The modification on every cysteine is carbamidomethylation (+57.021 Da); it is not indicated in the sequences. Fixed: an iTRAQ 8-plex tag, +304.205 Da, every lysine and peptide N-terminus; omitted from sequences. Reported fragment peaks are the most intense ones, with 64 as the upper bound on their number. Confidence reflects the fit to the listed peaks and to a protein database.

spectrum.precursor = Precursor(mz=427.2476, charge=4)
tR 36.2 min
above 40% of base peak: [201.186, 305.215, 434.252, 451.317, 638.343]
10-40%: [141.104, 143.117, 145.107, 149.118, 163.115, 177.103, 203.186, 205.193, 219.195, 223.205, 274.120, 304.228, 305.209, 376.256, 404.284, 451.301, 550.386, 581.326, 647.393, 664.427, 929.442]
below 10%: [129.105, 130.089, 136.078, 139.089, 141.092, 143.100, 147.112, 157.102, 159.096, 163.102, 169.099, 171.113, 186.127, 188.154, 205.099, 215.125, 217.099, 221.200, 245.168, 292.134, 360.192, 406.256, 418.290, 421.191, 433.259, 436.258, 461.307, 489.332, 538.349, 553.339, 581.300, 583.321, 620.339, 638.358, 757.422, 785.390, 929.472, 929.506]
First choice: EFGFSGLNVK
Estimated probability: 99%
Calculated mass: 1704.9660 Da | Error: -2.8 ppm | Source protein: TOG domain-containing protein (CKAP5, A0ABI7XVF3) | Residues: 745-754 | Species: Felis catus | Residues whose order the peaks leave open: F4-G6
Fragment annotation: 434.252 [b1], 451.317 [y1], 638.343 [b3], 305.215 [cleaved tag], 581.326 [b2], 664.427 [y3], 550.386 [y2], 620.339 [b3-H2O], 406.256 [a1], 929.472 [b6]

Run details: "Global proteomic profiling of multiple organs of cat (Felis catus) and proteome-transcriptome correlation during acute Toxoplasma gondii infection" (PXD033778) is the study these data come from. Sampled organism(s): Felis catus. Recorded for this sample: time: 7 days post-infection. Enzyme used for proteolysis: trypsin. For these measurements the instrument was TripleTOF 5600.